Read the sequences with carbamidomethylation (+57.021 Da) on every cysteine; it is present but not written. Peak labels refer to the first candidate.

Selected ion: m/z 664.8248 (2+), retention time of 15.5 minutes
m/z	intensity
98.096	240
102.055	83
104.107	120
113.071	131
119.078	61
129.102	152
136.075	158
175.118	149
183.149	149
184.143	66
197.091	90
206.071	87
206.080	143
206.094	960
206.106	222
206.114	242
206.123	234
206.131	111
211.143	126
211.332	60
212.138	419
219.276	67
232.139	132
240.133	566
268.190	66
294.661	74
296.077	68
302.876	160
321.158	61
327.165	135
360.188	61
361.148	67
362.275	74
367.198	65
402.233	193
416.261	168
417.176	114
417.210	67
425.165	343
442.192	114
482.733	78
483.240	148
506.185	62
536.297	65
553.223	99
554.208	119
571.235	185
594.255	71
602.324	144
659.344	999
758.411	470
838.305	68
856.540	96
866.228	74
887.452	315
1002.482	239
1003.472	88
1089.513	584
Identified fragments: 98.096 a1, 102.055 imm. E, 175.118 y1, 212.138 a2, 232.139 y2, 240.133 b2, 327.165 b3, 416.261 y4, 425.165 b4-NH3, 442.192 b4, 553.223 b5-H2O, 554.208 b5-NH3, 571.235 b5, 602.324 y6, 659.344 y7, 758.411 y8, 887.452 y9, 1002.482 y10, 1089.513 y11
Matches:
1) [Delta:H(2)C(2)]-VNSDEVGGEALGR	70%
Observed mass: 1327.635 Da

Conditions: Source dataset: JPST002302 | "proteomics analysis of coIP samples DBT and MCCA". Species sampled: Mus musculus. Heart lysates in RIPA buffer immunoprecipitated with anti-DBT, anti-MCCA or IgG on protein G beads; tryptic peptides analysed label-free by nanoLC C18 on Q Exactive HF, positive ESI, data-dependent acquisition. Sample conditions: genotype: wild type; treatment: anti-DBT antibody pull-down. Proteins were cut into peptides with trypsin. Peptides were fragmented with HCD.